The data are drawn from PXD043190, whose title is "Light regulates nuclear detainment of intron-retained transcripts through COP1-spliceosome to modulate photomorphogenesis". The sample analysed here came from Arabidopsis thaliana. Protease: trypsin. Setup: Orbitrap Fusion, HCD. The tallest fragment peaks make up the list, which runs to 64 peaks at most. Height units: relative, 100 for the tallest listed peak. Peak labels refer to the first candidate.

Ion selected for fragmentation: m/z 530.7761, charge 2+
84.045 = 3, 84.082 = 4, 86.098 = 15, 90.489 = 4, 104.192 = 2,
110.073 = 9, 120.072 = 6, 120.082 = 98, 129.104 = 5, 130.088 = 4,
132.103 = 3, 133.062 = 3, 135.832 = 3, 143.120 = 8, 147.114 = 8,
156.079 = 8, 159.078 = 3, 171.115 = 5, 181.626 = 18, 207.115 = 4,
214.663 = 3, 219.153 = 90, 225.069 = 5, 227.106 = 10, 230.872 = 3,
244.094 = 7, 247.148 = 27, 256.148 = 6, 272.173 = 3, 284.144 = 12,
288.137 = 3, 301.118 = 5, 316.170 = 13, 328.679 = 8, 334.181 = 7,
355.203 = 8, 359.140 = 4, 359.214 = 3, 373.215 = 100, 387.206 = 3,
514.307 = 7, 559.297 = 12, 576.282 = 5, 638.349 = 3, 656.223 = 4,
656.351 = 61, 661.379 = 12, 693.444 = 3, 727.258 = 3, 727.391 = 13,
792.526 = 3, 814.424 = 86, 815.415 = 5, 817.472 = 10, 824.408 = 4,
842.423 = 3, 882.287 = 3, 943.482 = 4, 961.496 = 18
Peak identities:
373.215 → y3
120.082 → Imm-F
219.153 → a2
814.424 → y7
656.351 → y5
247.148 → b2
961.496 → y8
316.170 → b3-H2O
727.391 → y6
559.297 → y4
284.144 → int PW
227.106 → int PE
355.203 → y3-H2O
147.114 → y1
328.679 → y5++
334.181 → b3
256.148 → int PW-CO
129.104 → y1-H2O
84.082 → Imm-K-NH3
943.482 → y8-H2O
130.088 → y1-NH3
387.206 → b4-H2O
84.045 → Imm-E-H2O
159.078 → int SA
Ranking:
#1 VFSAPWPEK	99%
Cleavages seen: 7 of 8; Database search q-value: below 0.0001
Apparently also in the isolation window: DQGVFPEIR (2+), giving b3 301.118, y4 514.307, y5 661.379, y7 817.472